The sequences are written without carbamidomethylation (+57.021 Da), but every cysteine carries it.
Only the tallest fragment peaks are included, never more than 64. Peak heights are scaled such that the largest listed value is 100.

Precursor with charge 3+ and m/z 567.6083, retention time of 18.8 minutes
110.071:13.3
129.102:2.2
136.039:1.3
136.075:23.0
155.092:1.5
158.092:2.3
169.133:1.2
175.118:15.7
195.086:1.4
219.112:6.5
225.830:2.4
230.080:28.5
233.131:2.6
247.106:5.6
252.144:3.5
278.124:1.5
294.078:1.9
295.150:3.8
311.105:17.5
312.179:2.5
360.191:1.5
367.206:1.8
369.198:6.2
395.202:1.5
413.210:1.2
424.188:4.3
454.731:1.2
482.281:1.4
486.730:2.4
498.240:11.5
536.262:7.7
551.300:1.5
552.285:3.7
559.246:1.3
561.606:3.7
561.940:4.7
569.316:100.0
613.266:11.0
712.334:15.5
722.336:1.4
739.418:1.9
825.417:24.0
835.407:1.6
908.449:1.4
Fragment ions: imm(H) 110.071, y1-17 158.092, y1 175.118, y4-17^2 233.131, y2-17 295.150, y2 312.179, SGLH internal 395.202, y4 482.281, y5-18 551.300, y5-17 552.285, precursor-18^3 561.606, precursor-17^3 561.940, y5 569.316, y15^2 722.336, y7 739.418
Candidates, best first:
1. EKSEDSSGAAGLSGLHR [90%]
Modifications: none; Molecular formula: C68H113N23O28; Monoisotopic mass: 1699.8125 Da; Precursor mass error: -5.6 ppm; Share of listed intensity explained: 46%; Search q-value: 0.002; Source protein: Protein polybromo-1 (PBRM1, Q86U86); Residues: 929-945; Taxon: Homo sapiens; Observed mass: 1699.803 Da; Termini: one end was not made by the enzyme; Residues whose order the peaks leave open: E1-K2, S3-A10, G11-L12, G14-L15

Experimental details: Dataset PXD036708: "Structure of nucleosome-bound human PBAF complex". Taxon: Homo sapiens. Experimental condition: strain: Expi293F; material: purified recombinant PBAF complex bound to acetylated nucleosome; treatment: DSS cross-linking with ADP-BeF3. For digestion, trypsin was used. Note that the data were acquired on Q Exactive with HCD fragmentation.